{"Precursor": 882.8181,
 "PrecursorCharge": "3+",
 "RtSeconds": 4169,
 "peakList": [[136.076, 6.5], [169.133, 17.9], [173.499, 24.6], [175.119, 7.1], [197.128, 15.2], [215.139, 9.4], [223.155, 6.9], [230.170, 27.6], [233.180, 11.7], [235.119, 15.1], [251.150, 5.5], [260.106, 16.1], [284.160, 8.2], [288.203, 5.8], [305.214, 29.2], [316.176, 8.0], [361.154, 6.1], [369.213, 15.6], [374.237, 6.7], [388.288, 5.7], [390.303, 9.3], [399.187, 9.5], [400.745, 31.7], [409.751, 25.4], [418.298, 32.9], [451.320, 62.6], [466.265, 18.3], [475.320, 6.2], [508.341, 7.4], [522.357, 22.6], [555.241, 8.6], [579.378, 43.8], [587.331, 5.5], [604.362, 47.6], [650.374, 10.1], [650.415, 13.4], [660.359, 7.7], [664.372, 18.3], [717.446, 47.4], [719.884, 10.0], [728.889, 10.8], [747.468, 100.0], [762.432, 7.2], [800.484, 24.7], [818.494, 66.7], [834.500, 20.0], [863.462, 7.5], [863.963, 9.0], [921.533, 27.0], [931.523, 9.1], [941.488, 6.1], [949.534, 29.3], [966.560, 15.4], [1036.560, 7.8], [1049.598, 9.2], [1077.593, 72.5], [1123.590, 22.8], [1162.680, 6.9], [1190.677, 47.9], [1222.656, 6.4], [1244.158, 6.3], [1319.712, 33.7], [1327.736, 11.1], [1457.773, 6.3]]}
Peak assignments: 747.468: y5 | 1077.593: b7 | 818.494: b5 | 451.320: y1 | 1190.677: b8 | 604.362: b3 | 717.446: b4 | 579.378: y3 | 1319.712: y11 | 418.298: b1 | 949.534: b6 | 305.214: whole tag | 921.533: y7 | 800.484: b5-H2O | 1123.590: y9 | 522.357: y2 | 834.500: y6 | 664.372: b9^2+ | 169.133: PV-CO internal | 260.106: MQ internal | 197.128: PV internal | 235.119: HP internal | 650.415: y4 | 1327.736: b9 | 728.889: y12^2+ | 719.884: y12-H2O^2+ | 399.187: PVSD internal | 215.139: LT internal | 390.303: a1 | 1049.598: a7 | 931.523: b6-H2O | 863.963: b13^2+ isotope | 284.160: PVS internal | 1036.560: y8 | 660.359: y11^2+ | 863.462: b13^2+ | 762.432: b11^2+ | 223.155: LH-CO internal | 1162.680: a8 | 374.237: y5^2+ | 1222.656: y10 | 475.320: b2 | 361.154: TMQ internal | 941.488: b15-H2O^2+ | 251.150: LH internal
Matches: {"(tmtpro)-LGELTMQLHPVSDSSPAGAK(tmtpro)": "firm, 99%"}
Elemental formula: C103[13C]14H194N26[15N]4O36S; Monoisotopic mass: 2645.4344 Da; Precursor error: -0.7 ppm; Matched intensity: 80%; Cleavages seen: 19 of 19; Observed mass: 2645.432 Da; Stretches of unproven order: none

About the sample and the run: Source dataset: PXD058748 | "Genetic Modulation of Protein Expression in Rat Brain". The sample comes from Rattus norvegicus. Sample conditions: material: whole brain. Enzyme: trypsin. The instrument in this experiment was Orbitrap Fusion; ions were fragmented by HCD.